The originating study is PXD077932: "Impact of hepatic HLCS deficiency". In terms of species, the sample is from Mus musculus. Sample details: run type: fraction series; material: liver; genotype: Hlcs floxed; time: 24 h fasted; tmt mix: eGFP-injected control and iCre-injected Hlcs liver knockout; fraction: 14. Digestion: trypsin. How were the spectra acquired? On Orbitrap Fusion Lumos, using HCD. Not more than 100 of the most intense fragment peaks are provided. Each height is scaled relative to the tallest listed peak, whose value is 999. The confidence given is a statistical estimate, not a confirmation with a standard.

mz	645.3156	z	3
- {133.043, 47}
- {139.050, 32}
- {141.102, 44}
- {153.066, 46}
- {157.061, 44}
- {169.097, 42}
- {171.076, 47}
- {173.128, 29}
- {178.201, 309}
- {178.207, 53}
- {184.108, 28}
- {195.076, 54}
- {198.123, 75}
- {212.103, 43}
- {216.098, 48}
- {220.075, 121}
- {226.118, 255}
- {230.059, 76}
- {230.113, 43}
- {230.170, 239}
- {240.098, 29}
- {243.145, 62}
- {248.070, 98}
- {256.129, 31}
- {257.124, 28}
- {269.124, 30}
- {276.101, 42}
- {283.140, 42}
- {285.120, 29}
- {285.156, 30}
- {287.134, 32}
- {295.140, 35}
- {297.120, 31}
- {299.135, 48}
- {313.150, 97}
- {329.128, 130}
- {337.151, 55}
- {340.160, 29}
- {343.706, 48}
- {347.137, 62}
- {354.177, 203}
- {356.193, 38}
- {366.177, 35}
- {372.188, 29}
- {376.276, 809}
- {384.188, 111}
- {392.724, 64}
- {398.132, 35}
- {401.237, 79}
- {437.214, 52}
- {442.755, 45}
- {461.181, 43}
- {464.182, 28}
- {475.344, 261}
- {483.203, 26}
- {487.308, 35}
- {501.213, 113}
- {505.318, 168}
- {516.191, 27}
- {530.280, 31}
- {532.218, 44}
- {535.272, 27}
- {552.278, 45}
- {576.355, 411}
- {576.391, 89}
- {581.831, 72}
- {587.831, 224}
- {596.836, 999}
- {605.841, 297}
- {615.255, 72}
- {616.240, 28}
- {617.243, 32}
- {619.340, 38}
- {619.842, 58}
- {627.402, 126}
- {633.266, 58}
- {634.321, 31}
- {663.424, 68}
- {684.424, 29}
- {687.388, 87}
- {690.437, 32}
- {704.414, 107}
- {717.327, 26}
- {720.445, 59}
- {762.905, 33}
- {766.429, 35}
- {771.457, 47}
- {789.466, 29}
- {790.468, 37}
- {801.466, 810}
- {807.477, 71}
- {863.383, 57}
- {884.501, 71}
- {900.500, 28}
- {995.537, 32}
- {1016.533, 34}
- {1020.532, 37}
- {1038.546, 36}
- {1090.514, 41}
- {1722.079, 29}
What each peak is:
  133.043 a1
  220.075 a2
  230.059 b2-H2O
  230.170 intact tag
  248.070 b2
  269.124 internal-NAT-H2O
  285.156 internal-VNA
  287.134 internal-NAT
  329.128 b3-H2O
  343.706 y4-H2O++
  347.137 b3
  354.177 internal-PQQ
  372.188 internal-SVNA
  376.276 y1
  384.188 internal-NATP
  392.724 y5-NH3++
  401.237 y5++
  461.181 b4
  487.308 y2-H2O
  501.213 internal-PQQM[+15.9949]
  505.318 y2
  532.218 b5
  576.355 y3
  615.255 b6-H2O
  616.240 b6-NH3
  633.266 b6
  687.388 y4-NH3
  704.414 y4
  801.466 y5
  884.501 y6-CH4SO
Call: C[+57.0215]SVNATPQQM[+15.9949]PQAEK[+229.1629]
Probability: 95%
Species: Mus musculus; Precursor neutral mass: 1932.925 Da; Residues whose order the peaks leave open: C1-S2, P7-M10